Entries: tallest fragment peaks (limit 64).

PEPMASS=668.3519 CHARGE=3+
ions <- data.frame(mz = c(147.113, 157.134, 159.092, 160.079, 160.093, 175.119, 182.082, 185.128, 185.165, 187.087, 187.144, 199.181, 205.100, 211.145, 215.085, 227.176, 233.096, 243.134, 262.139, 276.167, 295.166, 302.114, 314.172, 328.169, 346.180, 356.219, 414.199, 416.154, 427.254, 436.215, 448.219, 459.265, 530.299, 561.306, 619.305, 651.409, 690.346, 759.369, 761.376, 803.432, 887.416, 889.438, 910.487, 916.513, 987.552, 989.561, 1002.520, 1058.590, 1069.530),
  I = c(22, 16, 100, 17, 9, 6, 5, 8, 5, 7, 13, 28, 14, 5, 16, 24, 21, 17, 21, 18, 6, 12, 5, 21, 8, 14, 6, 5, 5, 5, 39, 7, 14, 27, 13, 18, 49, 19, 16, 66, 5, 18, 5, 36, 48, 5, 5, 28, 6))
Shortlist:
1. MTILANDWAALLELWDK: 99%
Molecular formula: C93H143N21O26S
Precursor mass error: +5.2 ppm
Matched intensity: 78%
Cleavages seen: 14 of 16
Source protein: Spectrin alpha chain, erythrocytic 1 (Spta1, P08032)
Neutral mass: 2002.034 Da
Annotated peaks:
m/z 147.113: y1
m/z 157.134: int(LA-CO)
m/z 159.092: Imm-W
m/z 185.128: int(LA)
m/z 199.181: int(IL-CO)
m/z 205.100: a2
m/z 215.085: b2-H2O
m/z 227.176: int(IL)
m/z 233.096: b2
m/z 243.134: int(LE)
m/z 262.139: y2
m/z 302.114: int(DW)
m/z 328.169: b3-H2O
m/z 346.180: b3
m/z 356.219: int(LLE)
m/z 414.199: int(LAND)
m/z 416.154: int(NDW)
m/z 427.254: int(ALLE)
m/z 448.219: y3
m/z 459.265: b4
m/z 530.299: b5
m/z 561.306: y4
m/z 690.346: y5
m/z 759.369: b7
m/z 803.432: y6
m/z 916.513: y7
m/z 987.552: y8
m/z 1058.590: y9

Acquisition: In terms of species, the sample is from Mus musculus. Experimental condition: material: brain. The proteins had been digested by trypsin. Instrument for these spectra: Q Exactive.